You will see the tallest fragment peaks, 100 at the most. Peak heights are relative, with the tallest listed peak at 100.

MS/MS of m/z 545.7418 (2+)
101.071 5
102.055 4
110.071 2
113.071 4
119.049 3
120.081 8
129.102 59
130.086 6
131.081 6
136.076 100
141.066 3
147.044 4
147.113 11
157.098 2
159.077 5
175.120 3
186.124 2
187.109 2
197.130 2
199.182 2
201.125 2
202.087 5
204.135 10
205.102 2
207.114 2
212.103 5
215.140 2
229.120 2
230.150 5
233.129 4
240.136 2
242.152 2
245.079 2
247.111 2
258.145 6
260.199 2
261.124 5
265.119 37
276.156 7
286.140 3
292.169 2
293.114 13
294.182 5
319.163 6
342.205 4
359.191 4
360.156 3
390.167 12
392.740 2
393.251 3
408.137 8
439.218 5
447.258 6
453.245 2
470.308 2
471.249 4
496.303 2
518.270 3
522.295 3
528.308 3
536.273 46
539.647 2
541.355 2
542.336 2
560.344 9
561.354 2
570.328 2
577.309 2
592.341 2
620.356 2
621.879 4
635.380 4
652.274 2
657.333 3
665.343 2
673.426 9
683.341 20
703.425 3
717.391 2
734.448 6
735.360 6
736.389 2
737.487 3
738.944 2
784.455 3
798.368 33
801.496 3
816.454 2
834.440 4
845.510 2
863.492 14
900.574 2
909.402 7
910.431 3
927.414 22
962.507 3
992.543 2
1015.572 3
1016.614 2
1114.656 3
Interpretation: YEDFPYEK (confidence 99%)
PTMs: none; Formula: C52H67N9O17; Theoretical neutral mass: 1089.4655 Da; Mass error: +3.3 ppm; Backbone bonds with an ion: 7 of 7; Protein match: Malate dehydrogenase (mdh, Q6LZI3); Organism: Methanococcus maripaludis; Stretches of unproven order: none
Peak assignments: 102.055 [immonium E], 120.081 [immonium F], 129.102 [y1-H2O], 130.086 [y1-NH3], 136.076 [immonium Y], 147.113 [y1], 233.129 [int. PY-CO], 245.079 [int. ED], 258.145 [y2-H2O], 261.124 [int. PY], 265.119 [a2], 276.156 [y2], 293.114 [b2], 360.156 [int. DFP], 390.167 [int. PYE], 408.137 [b3], 439.218 [y3], 536.273 [y4], 683.341 [y5], 798.368 [y6], 909.402 [y7-H2O], 927.414 [y7]

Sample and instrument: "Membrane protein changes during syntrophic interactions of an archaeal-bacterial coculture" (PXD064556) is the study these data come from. The study's record names Nitratidesulfovibrio vulgaris str. Hildenborough and Methanococcus maripaludis S2. Sample details: treatment: monoculture; material: whole cells; medium: CCMA medium, anaerobic, 37 °C; time: stationary phase. Digestion: trypsin. Instrument and fragmentation method: Orbitrap Exploris 480, HCD.